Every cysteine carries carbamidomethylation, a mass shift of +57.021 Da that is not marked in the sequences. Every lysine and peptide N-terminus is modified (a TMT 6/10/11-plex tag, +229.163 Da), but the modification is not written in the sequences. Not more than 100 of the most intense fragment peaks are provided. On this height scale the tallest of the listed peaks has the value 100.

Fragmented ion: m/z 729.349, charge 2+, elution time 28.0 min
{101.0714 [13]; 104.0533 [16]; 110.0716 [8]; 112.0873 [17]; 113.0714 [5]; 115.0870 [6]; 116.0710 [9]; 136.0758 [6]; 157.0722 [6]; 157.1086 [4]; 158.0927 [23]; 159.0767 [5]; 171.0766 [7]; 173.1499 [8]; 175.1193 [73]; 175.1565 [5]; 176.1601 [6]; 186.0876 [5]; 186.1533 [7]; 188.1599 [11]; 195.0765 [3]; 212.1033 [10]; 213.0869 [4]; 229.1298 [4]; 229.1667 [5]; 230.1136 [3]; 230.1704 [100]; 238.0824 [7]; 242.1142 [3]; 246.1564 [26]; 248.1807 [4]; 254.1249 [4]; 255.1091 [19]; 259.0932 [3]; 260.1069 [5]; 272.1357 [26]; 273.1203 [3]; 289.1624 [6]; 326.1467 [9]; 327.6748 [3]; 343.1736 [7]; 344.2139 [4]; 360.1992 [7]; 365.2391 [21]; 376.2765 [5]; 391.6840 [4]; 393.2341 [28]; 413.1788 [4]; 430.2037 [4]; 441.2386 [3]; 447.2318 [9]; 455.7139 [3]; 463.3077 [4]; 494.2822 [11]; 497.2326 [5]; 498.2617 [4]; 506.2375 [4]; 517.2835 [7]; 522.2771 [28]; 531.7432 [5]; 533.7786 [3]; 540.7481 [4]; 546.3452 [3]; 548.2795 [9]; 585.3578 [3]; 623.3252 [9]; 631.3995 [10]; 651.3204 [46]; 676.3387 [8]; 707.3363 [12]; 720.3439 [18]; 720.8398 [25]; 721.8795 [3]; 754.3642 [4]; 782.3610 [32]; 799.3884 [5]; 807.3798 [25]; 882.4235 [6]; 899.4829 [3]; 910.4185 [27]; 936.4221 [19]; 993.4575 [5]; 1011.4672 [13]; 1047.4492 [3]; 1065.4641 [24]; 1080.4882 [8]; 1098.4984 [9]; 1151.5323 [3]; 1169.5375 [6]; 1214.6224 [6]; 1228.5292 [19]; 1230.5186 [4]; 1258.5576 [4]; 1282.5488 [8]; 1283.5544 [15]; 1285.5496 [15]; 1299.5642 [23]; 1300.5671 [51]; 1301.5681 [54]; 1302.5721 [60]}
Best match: YEEMQTSANR
Conf.: 0.99
Not ruled out: -
Mods: only the fixed ones; Elemental formula: C57[13C]4H97N16[15N]O22S; Theoretical neutral mass: 1456.6819 Da; Bonds covered: 9 of 9; Taxon: Oreochromis niloticus; Order not shown by the fragments: none
Fragment assignments:
- y1, 175.1193
- y2, 289.1624
- y3, 360.1992
- y4, 447.2318
- y5, 548.2795
- y6, 676.3387
- y7, 807.3798
- y8, 936.4221
- y9, 1065.4641
- b1, 393.2341
- b2, 522.2771
- b3, 651.3204
- b4, 782.3610
- b5, 910.4185
- b6, 1011.4672
- b7, 1098.4984
- b8, 1169.5375
- y1-18, 157.1086
- y1-17, 158.0927
- y2-17, 272.1357
- y3-17, 343.1736
- y4-17, 430.2037
- y9-18, 1047.4492
- b6-18, 993.4575
- b7-18, 1080.4882
- b8-18, 1151.5323
- a1, 365.2391
- a2, 494.2822
- a3, 623.3252
- a4, 754.3642
- a5, 882.4235
- precursor-18^2, 720.3439
- precursor-17^2, 720.8398
- SA internal, 159.0767
- AN internal, 186.0876
- QT-18 internal, 212.1033
- QT internal, 230.1136
- SAN-18 internal, 255.1091
- EE internal, 259.0932
- MQ internal, 260.1069
- SAN internal, 273.1203
- imm. Q, 101.0714
- imm. M, 104.0533
- imm. R-17, 112.0873
- imm. Y, 136.0758
- cleaved tag, 230.1704

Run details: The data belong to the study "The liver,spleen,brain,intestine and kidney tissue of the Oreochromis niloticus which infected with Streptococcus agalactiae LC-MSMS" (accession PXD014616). The sample material stems from Oreochromis niloticus niloticus. Nile tilapia were infected with a virulent Streptococcus agalactiae strain (HN016) or its attenuated passage-derived strain (YM001), alongside uninfected controls, to study how the pathogen causes acute meningitis. Host tissues were analysed by TMT-labelled quantitative proteomics with high-pH peptide fractionation. Recorded for this sample: fraction: 5. Protein cleavage by trypsin. The measurements used Q Exactive as the mass spectrometer and HCD for fragmentation.